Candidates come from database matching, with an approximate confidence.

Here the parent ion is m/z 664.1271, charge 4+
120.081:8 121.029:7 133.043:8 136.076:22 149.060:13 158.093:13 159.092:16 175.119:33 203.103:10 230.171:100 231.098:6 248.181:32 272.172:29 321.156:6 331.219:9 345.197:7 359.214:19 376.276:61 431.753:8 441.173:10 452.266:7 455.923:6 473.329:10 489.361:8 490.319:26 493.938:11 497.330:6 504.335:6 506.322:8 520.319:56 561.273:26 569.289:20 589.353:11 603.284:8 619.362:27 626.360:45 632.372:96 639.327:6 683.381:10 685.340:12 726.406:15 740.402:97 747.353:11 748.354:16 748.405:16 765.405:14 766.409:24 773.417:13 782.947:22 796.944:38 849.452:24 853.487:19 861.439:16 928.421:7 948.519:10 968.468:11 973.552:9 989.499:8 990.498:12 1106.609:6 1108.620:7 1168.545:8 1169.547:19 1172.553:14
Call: [TMT6plex]-SHDLK[TMT6plex]PN[Deamidated]GGNILVTEENK[TMT6plex]
Conf.: 0.98
PTMs: a TMT 6/10/11-plex tag on the N-terminus, a TMT 6/10/11-plex tag on K5, deamidation on N7 and a TMT 6/10/11-plex tag on K18
Molecular formula: C107[13C]12H196N27[15N]3O37
Precursor error: +3.8 ppm
Share of listed intensity explained: 46%
Bonds covered: 12 of 17
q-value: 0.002
Neutral mass: 2652.479 Da
Fragment annotation:
| m/z | ion |
|---|---|
| 230.17 | whole tag |
| 740.40 | b10 2+ |
| 376.28 | y1 |
| 520.32 | b5 2+ |
| 626.36 | b7 2+ |
| 796.94 | b11 2+ |
| 619.36 | y3 |
| 490.32 | y2 |
| 849.45 | y5 |
| 569.29 | b3 |
| 853.49 | b12 2+ |
| 748.41 | y4 |
| 493.94 | b10 3+ |
| 441.17 | internal PN[Deamidated]GGN |
| 683.38 | b9 2+ |
| 948.52 | y6 |
| 455.92 | b9 3+ |

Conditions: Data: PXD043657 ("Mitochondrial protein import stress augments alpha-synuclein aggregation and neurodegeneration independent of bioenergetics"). This sample is of Mus musculus origin. Peptides were generated by digestion with trypsin. Tandem mass spectra were obtained on Orbitrap Fusion Lumos.